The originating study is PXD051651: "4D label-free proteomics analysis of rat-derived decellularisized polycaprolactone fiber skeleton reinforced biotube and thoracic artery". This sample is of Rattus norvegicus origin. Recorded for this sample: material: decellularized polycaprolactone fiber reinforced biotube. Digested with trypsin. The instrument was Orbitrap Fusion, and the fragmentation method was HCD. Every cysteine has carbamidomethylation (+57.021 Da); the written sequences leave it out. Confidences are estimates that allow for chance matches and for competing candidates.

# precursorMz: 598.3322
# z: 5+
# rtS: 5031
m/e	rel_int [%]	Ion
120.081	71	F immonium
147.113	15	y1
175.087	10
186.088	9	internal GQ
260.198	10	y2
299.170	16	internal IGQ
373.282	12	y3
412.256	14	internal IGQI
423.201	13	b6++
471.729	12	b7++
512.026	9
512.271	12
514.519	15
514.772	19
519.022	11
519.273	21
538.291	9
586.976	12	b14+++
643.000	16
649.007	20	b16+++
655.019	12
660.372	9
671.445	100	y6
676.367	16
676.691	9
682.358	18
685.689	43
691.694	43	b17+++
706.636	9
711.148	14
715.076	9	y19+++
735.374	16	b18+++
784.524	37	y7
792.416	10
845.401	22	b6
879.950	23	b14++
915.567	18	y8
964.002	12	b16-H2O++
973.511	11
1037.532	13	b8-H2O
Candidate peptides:
1) FWRPEEPLEAIRPHVSQMIGQIILK (probable)
Modifications: none | Calculated mass: 2986.6215 Da | Precursor mass error: +1.0 ppm | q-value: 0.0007 | Source protein: Glutathione peroxidase (Gpx8, D3ZPW7) | Taxon: Rattus norvegicus | Order taken from the database: F1-E6, L8-H14, V15-S16, G20-I22